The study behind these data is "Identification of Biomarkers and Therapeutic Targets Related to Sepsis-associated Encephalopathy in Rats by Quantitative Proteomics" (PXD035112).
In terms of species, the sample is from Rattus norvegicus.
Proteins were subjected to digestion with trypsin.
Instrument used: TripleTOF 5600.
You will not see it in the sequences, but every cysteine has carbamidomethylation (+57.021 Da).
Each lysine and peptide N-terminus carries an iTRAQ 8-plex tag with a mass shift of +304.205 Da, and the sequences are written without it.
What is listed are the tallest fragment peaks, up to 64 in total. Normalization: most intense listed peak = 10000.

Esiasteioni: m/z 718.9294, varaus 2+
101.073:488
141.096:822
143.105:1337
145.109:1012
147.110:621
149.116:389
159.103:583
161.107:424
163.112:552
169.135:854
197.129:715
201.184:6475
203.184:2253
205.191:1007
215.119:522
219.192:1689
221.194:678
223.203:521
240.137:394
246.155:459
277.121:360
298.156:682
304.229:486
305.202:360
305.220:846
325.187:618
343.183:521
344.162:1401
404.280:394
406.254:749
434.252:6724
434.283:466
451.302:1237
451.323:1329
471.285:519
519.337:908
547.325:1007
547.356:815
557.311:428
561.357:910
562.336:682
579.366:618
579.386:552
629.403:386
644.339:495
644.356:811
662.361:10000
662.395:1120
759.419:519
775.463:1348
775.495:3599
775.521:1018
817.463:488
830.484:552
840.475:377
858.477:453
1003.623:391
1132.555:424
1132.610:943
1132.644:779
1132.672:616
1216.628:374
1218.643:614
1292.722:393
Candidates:
  ELDPVQK: 90%
PTMs: only the fixed ones
Formula: C50[13C]14H109N15[15N]2O19
Matched intensity: 39%
Bonds covered: 5 of 6
Source protein: ATP synthase peripheral stalk subunit F6, mitochondrial (Atp5pf, P21571)
Observed mass: 1435.844 Da
Residues whose order the peaks leave open: L2-D3
Assigned peaks:
101.073:488 <n/a>
141.096:822 <n/a>
143.105:1337 <n/a>
145.109:1012 <n/a>
147.110:621 <n/a>
149.116:389 <n/a>
159.103:583 <n/a>
161.107:424 <n/a>
163.112:552 <n/a>
169.135:854 <n/a>
197.129:715 <n/a>
201.184:6475 <n/a>
203.184:2253 <n/a>
205.191:1007 <n/a>
215.119:522 <n/a>
219.192:1689 <n/a>
221.194:678 <n/a>
223.203:521 <n/a>
240.137:394 <n/a>
246.155:459 <n/a>
277.121:360 <n/a>
298.156:682 <n/a>
304.229:486 <n/a>
305.202:360 <n/a>
305.220:846 <n/a>
325.187:618 <internal-PVQ>
343.183:521 <n/a>
344.162:1401 <n/a>
404.280:394 <n/a>
406.254:749 <a1>
434.252:6724 <b1>
434.283:466 <y1-NH3>
451.302:1237 <n/a>
451.323:1329 <y1>
471.285:519 <n/a>
519.337:908 <a2>
547.325:1007 <n/a>
547.356:815 <n/a>
557.311:428 <n/a>
561.357:910 <n/a>
562.336:682 <n/a>
579.366:618 <n/a>
579.386:552 <y2>
629.403:386 <n/a>
644.339:495 <n/a>
644.356:811 <b3-H2O>
662.361:10000 <b3>
662.395:1120 <n/a>
759.419:519 <b4>
775.463:1348 <n/a>
775.495:3599 <y4>
775.521:1018 <n/a>
817.463:488 <n/a>
830.484:552 <n/a>
840.475:377 <b5-H2O>
858.477:453 <b5>
1003.623:391 <y6>
1132.555:424 <n/a>
1132.610:943 <n/a>
1132.644:779 <n/a>
1132.672:616 <n/a>
1216.628:374 <n/a>
1218.643:614 <n/a>
1292.722:393 <n/a>